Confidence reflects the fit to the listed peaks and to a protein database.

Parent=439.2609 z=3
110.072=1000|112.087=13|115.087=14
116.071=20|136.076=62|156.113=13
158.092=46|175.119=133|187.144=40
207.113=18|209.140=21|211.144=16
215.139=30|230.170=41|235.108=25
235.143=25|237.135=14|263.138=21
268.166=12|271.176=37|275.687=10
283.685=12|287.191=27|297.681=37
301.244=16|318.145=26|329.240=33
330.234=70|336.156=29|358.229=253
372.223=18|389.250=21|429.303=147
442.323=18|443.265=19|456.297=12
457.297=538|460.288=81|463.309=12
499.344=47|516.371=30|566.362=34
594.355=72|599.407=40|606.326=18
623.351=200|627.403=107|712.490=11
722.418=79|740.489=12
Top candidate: (+229.16)-GAVHVYATLR, probability 99%
Elemental formula: C57[13C]4H99N16[15N]O15; Mass error: -0.2 ppm; Bond coverage: 8 of 9; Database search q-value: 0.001; Protein's organism: Homo sapiens; Order not shown by the fragments: T8-L9
Labelled peaks: {"110.07": "H immonium", "457.30": "b3", "358.23": "b2", "623.35": "y5", "429.30": "a3", "175.12": "y1", "460.29": "y4", "722.42": "y6", "594.36": "b4", "330.23": "a2", "136.08": "Y immonium", "158.09": "y1-NH3", "230.17": "whole tag", "187.14": "TL-CO internal", "297.68": "b4(2+)", "271.18": "y2-NH3", "566.36": "a4", "215.14": "TL internal", "336.16": "YAT internal", "287.19": "b1", "318.15": "YAT-H2O internal", "235.11": "YA internal", "235.14": "VY-CO internal", "209.14": "VH-CO internal", "263.14": "VY internal", "389.25": "y3", "443.27": "y4-NH3", "372.22": "y3-NH3", "606.33": "y5-NH3", "207.11": "YA-CO internal", "237.14": "VH internal", "112.09": "R-NH3 immonium"}

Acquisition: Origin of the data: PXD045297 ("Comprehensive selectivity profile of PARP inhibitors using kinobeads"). Organism: Homo sapiens. Sample conditions: material: lysate mix of HEK293, K-562, HepG2 cells and placenta; method: kinobeads pull-down, TMT labelled. Protease for the digest: trypsin.